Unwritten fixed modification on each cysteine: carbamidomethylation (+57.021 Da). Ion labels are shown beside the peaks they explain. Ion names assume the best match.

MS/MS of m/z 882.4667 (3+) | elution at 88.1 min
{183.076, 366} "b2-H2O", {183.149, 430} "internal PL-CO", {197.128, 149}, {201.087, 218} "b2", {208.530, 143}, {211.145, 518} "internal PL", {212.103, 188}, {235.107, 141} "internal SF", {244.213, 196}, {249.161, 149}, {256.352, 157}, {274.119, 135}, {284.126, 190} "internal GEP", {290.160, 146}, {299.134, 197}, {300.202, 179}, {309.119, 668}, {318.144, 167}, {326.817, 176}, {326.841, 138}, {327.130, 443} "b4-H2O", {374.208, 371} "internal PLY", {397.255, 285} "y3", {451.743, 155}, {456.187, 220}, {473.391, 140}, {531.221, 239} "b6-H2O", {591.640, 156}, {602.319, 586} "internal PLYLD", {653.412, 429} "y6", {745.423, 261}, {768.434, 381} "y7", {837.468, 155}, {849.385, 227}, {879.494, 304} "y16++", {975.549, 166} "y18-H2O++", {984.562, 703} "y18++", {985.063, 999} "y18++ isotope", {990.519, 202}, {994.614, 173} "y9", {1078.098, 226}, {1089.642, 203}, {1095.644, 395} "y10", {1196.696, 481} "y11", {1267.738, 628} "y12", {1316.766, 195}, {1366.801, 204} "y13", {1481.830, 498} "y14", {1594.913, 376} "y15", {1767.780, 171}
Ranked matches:
1. EAGSFGEPLYLDVATTLLDAGKHIK	0.99
Modifications: none
Theoretical neutral mass: 2644.3748 Da
Mass error: +1.3 ppm
Share of listed intensity explained: 65%
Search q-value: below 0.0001
Measured neutral mass: 2644.378 Da
Order not fixed by the main ion series: E1-A2, G3-E7, P8-L9, A20-K22, H23-K25

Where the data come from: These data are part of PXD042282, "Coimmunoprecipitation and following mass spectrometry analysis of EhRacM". Organism: Entamoeba histolytica HM-1:IMSS. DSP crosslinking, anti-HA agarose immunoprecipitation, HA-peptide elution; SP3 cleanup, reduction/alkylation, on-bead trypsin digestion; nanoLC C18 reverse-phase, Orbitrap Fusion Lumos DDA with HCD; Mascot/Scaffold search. Conditions of this sample: strain: HM-1:IMSS; material: trophozoites; genotype: HA-EhRacM overexpression; treatment: DSP crosslinking; medium: BIS medium; extract: anti-HA co-immunoprecipitation eluate. Proteins were cut into peptides with trypsin. The measurements were made on Orbitrap Fusion Lumos.